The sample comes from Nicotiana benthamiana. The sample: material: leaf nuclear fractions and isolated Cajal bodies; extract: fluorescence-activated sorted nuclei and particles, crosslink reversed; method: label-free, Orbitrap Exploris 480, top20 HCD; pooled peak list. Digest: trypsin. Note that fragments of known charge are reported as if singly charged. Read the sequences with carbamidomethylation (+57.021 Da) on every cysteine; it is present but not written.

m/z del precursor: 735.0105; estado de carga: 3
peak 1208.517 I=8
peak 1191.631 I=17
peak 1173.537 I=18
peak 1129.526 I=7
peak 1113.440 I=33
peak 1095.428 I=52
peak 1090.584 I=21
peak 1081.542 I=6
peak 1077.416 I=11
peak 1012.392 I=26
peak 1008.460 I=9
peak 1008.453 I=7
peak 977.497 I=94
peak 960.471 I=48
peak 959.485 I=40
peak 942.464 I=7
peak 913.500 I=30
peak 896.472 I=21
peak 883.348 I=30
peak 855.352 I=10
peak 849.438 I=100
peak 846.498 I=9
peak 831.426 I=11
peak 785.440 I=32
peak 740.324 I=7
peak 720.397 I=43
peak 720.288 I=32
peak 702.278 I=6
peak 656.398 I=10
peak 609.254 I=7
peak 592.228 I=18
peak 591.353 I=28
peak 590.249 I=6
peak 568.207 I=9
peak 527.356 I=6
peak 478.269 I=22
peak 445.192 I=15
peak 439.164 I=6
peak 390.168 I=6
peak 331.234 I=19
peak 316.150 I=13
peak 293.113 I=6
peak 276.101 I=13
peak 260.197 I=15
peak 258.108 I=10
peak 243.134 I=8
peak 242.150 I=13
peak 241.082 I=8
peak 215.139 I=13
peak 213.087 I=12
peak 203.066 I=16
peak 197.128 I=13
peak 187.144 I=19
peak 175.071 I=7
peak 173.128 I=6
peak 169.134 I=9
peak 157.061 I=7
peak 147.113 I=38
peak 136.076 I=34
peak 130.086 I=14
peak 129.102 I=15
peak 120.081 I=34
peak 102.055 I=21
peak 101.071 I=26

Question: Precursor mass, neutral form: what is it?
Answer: The expression (m/z − 1.00728) × 3 evaluates to 2202.010 Da.

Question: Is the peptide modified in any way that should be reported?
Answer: The answer is yes: oxidation on M5 and oxidation on M15.

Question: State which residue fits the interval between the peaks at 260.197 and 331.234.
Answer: Peak-to-peak difference 71.037; matches alanine (A), residue mass 71.037.

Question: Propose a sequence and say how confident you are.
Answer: SDLEM(+15.99)QYETLQEELM(+15.99)ALK
Est. probability: 0.99
Not ruled out: none

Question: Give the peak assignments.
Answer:
imm(Q): 101.07
imm(E): 102.06
y1-H2O: 129.10
y1-NH3: 130.09
imm(Y): 136.08
y1: 147.11
a2: 175.07
TL-CO internal: 187.14
TL-H2O internal: 197.13
b2: 203.07
TL internal: 215.14
LQ internal: 242.15
LE internal: 243.13
QE internal: 258.11
y2: 260.20
M(+15.99)Q internal: 276.10
YE internal: 293.11
b3: 316.15
y3: 331.23
LEM(+15.99) internal: 390.17
M(+15.99)QY internal: 439.16
b4: 445.19
y4: 478.27
y5-CH4SO: 527.36
EM(+15.99)QY internal: 568.21
y5: 591.35
b5: 592.23
y6-CH4SO: 656.40
b6-H2O: 702.28
b6: 720.29
y6: 720.40
y7-CH4SO: 785.44
y7-H2O: 831.43
y7: 849.44
a7: 855.35
b7: 883.35
y8-CH4SO: 913.50
y8-H2O: 959.49
y8-NH3: 960.47
y8: 977.50
b8: 1012.39
y9: 1090.58
b9-H2O: 1095.43
b9: 1113.44
y10: 1191.63
b10-H2O: 1208.52

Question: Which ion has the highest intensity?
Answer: For m/z 849.438, the assignment is y7: the last 7 residues (EELMALK), charge 1+.

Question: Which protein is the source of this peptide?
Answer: Keratin, type I cytoskeletal 9 (KRT9, P35527, Homo sapiens), residues 272 to 289.

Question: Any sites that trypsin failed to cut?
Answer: No.

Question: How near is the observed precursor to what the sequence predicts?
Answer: Since the calculated m/z is 735.0097, the error works out to +1.1 ppm.